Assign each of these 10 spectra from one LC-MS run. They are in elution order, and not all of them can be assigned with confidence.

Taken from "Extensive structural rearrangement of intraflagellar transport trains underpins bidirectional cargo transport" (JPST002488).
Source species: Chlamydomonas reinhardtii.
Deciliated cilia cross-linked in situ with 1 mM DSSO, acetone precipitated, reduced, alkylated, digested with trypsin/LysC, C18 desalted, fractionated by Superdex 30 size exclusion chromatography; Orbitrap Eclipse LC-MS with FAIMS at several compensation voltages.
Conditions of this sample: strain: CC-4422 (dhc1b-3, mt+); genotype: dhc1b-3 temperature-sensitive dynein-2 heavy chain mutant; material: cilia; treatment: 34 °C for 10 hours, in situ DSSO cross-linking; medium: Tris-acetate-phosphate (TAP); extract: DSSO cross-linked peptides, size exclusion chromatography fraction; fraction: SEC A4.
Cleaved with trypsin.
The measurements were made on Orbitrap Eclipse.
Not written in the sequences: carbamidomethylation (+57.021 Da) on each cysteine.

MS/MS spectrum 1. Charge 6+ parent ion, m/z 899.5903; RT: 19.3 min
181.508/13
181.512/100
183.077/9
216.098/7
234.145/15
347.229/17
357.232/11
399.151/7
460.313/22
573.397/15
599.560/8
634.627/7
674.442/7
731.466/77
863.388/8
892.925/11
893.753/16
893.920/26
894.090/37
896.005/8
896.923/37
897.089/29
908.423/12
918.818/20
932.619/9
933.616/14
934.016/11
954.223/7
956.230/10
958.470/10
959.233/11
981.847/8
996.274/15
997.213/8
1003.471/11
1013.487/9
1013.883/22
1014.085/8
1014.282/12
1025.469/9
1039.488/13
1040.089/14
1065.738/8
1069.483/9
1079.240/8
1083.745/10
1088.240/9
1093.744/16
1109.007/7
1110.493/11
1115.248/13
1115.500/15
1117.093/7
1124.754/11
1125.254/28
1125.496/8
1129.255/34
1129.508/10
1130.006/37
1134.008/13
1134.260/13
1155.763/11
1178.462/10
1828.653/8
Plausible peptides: unassigned
Neutral mass: 5391.498 Da

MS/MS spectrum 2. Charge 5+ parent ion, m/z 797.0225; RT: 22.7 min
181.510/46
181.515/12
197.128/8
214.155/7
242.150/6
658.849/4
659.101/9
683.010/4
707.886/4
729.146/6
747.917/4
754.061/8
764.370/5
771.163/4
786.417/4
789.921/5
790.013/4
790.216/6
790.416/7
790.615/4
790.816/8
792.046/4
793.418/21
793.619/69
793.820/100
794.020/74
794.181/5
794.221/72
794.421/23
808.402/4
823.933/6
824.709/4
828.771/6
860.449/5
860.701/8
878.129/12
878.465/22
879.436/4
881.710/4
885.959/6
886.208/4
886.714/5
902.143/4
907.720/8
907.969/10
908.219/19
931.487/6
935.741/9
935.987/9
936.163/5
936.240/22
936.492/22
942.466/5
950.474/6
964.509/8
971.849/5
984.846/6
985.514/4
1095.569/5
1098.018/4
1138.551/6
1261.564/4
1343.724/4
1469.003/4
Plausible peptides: unassigned
Neutral mass: 3980.076 Da

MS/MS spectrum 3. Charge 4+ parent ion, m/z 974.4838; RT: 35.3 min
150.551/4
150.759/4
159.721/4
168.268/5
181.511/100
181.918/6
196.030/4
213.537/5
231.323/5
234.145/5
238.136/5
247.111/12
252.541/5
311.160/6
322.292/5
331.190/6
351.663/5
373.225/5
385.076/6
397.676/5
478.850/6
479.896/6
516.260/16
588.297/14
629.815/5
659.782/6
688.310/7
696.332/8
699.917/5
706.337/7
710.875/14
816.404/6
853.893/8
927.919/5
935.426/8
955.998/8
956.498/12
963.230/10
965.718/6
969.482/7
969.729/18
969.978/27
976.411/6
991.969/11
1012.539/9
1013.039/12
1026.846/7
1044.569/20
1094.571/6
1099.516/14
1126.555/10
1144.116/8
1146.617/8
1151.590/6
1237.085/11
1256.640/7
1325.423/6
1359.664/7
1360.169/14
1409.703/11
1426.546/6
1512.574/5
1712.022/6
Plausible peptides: no reliable match
Neutral mass: 3893.906 Da

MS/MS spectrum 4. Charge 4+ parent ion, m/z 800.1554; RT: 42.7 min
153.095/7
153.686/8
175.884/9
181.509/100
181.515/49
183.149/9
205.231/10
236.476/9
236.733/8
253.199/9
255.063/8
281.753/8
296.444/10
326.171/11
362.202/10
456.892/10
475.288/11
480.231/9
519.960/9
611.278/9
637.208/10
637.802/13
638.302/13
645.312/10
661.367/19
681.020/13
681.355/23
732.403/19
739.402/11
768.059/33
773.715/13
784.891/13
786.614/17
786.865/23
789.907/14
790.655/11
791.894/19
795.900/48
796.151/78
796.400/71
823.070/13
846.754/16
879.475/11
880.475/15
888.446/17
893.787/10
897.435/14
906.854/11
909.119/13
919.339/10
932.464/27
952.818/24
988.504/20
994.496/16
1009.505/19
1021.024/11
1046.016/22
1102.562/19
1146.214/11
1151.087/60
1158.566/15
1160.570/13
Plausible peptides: unknown
Neutral mass: 3196.592 Da

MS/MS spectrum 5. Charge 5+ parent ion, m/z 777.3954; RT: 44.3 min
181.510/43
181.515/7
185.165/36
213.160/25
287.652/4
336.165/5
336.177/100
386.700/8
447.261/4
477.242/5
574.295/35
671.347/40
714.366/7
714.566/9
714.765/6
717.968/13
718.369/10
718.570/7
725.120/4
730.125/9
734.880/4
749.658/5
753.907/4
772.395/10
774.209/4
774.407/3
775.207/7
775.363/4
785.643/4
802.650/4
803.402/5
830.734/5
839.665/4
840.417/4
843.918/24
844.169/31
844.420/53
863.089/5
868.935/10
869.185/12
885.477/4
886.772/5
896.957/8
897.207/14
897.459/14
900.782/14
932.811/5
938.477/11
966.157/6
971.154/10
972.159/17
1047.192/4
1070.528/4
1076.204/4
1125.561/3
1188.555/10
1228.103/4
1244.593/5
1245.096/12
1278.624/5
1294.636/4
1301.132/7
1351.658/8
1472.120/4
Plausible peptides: unidentified
Neutral mass: 3881.941 Da

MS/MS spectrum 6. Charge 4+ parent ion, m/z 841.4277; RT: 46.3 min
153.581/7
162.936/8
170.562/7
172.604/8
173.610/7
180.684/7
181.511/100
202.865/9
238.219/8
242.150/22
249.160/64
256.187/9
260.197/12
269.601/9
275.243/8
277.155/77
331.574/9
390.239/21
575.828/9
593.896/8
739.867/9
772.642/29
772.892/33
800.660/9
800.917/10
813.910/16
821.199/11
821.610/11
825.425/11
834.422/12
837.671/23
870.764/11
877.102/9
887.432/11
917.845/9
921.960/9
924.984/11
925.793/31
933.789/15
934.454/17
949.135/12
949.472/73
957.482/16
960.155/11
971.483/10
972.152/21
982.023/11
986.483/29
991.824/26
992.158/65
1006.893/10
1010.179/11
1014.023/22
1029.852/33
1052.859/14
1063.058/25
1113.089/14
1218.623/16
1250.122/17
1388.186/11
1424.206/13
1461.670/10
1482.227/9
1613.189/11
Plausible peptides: {"YLIQAFQCDVVLAM(ox)EQDRLHATLQQDLK": "60%", "anything else": "40%"}
Neutral mass: 3361.682 Da
Fragment ions:
m/z 277.155: b2
m/z 992.158: y25^3+ 13C
m/z 249.160: a2
m/z 991.824: y25^3+
m/z 1063.058: y18^2+
m/z 390.239: b3
m/z 1250.122: y21^2+
m/z 260.197: y2
m/z 949.135: y24^3+
m/z 825.425: precursor-CH4SO^4+
m/z 800.917: y27^4+ 13C
m/z 800.660: y27^4+

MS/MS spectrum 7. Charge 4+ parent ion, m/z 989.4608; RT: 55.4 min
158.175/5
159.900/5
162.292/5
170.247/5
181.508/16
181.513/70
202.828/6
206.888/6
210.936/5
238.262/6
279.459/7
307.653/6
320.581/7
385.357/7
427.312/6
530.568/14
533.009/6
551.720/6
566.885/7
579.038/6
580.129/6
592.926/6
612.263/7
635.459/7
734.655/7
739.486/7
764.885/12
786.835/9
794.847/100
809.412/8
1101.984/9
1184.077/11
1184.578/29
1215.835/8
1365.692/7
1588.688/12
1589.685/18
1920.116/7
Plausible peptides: {"HGHLSQAAAAEGRSSSRGGNASGSSSSGNGGGSSAAGTRPDTR": "20%", "(ac)-MQCVEELNNIDVTVRHRGLDGEGCEGTYGSITFR": "5%", "anything else": "75%"}
The fragments do not clearly separate these candidates.
Neutral mass: 3953.814 Da
Fragment ions, assuming the first: no assignments

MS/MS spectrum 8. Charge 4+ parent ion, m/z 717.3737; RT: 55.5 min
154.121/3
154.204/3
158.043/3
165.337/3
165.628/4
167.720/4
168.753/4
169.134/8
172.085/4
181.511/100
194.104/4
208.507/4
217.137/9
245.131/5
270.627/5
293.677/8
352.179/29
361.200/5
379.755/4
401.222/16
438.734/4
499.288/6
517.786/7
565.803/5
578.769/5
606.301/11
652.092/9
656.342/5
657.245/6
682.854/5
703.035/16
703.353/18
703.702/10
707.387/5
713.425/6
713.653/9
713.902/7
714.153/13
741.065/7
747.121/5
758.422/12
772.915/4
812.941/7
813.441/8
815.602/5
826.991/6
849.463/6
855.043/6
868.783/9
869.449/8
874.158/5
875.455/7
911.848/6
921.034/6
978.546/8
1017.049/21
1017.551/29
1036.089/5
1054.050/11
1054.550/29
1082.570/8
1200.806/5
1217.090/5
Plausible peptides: {"AGAHQTELLLLSLLDKEAEMPGTSWR": "60%", "anything else": "40%"}
Neutral mass: 2865.466 Da
Fragment ions:
m/z 1017.551: b19^2+ 13C
m/z 352.179: y6^2+
m/z 1017.049: b19^2+
m/z 703.353: y6
m/z 606.301: y5
m/z 1082.570: b20^2+
m/z 517.786: b10^2+
m/z 361.200: y2

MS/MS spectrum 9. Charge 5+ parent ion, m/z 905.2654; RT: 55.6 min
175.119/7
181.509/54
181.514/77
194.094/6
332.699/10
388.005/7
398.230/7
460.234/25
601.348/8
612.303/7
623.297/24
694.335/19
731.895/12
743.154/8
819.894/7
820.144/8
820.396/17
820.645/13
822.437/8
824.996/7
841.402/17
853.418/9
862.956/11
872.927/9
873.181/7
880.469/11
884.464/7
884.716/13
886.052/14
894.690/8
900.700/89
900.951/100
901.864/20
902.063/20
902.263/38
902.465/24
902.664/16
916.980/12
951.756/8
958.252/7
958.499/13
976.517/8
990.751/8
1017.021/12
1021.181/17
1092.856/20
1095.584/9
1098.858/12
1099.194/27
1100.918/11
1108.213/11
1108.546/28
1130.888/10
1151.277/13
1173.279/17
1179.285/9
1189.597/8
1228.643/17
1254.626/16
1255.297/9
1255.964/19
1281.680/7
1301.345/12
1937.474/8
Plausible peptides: {"QGRPKPPPTQLFDVMPIRGVLRPGEAETMTFSFFAYPGMR": "90%"}
Molecular formula: C206H317N55O54S3
Monoisotopic mass: 4521.2912 Da
Precursor mass error: -0.1 ppm
Share of listed intensity explained: 26%
Bonds covered: 10 of 39
Organism: Chlamydomonas reinhardtii
Neutral mass: 4521.291 Da
Fragment ions:
m/z 902.263: precursor-NH3^5+ 13C2
m/z 1108.546: y29^3+ 13C
m/z 460.234: y4
m/z 623.297: y5
m/z 902.465: precursor-NH3^5+ 13C3
m/z 902.063: precursor-NH3^5+ 13C
m/z 901.864: precursor-NH3^5+
m/z 694.335: y6
m/z 841.402: y7
m/z 1254.626: y33^3+
m/z 731.895: b13^2+
m/z 1100.918: b30^3+
m/z 1108.213: y29^3+
m/z 332.699: b6^2+
m/z 175.119: y1

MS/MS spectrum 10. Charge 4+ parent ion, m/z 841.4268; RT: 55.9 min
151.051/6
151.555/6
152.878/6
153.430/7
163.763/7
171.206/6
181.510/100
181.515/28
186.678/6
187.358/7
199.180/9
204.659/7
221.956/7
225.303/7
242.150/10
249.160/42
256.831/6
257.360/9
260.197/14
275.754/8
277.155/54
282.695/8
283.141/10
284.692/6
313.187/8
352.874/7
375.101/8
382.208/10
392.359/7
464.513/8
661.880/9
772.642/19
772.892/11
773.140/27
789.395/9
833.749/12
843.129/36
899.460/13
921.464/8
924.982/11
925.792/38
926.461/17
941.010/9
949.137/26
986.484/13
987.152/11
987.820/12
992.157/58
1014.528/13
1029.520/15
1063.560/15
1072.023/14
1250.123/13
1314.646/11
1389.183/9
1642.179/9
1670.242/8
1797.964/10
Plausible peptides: {"YLIQAFQCDVVLAM(ox)EQDRLHATLQQDLK": "60%", "anything else": "40%"}
Neutral mass: 3361.678 Da
Fragment ions:
m/z 277.155: b2
m/z 249.160: a2
m/z 949.137: y24^3+
m/z 1029.520: y26^3+
m/z 260.197: y2
m/z 1250.123: y21^2+
m/z 833.749: y21^3+
m/z 661.880: y11^2+
m/z 313.187: int. IQA
m/z 921.464: y15^2+